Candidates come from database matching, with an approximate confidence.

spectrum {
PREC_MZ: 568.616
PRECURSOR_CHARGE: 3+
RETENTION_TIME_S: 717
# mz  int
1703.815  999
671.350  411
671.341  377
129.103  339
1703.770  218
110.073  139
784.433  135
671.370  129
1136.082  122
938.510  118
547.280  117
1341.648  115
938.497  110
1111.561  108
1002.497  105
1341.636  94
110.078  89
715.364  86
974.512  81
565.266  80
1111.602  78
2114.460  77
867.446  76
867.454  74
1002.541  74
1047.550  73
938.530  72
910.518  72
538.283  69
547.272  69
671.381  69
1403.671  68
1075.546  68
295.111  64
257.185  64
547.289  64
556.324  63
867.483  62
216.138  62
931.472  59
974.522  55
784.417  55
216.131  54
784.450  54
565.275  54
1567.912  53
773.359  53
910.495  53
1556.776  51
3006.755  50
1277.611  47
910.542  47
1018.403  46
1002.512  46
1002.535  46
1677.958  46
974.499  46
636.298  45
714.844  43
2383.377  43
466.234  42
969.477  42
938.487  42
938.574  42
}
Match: SNRVVDLM[Oxidation]AHMASKE
Assignment confidence: 0.99
Formula: C69H118N22O24S2; Share of listed intensity explained: 41%; Residues the ladder does not order: S1-V5, M11-A12
Explained peaks:
- immonium H, 110.07
- b(8)^2+, 466.23
- parent-64^3+, 547.28
- b(5), 556.32
- y(5), 565.27
- b(6), 671.35
- b(13)^2+, 714.84
- y(7), 773.36
- b(7), 784.43
- b(8)-64, 867.48
- b(8), 931.47
- b(9)-64, 938.51
- y(9)-64, 969.48
- a(9), 974.51
- b(9), 1002.50
- b(12), 1341.64
- b(14), 1556.78
- parent, 1703.82

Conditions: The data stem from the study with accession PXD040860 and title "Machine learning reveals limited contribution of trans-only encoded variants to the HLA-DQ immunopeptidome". The biological source of the sample is Homo sapiens. Conditions of this sample: run type: fraction series; strain: IHW09100; material: HLA-homozygous B lymphoblastoid cells; medium: RPMI with 15% fetal bovine serum and sodium pyruvate; extract: HLA-DQ-bound peptides (SPVL3 antibody affinity eluate); fraction: RP-HPLC fraction 22. The peptides were analyzed without enzymatic digestion. Instrument: TripleTOF 5600.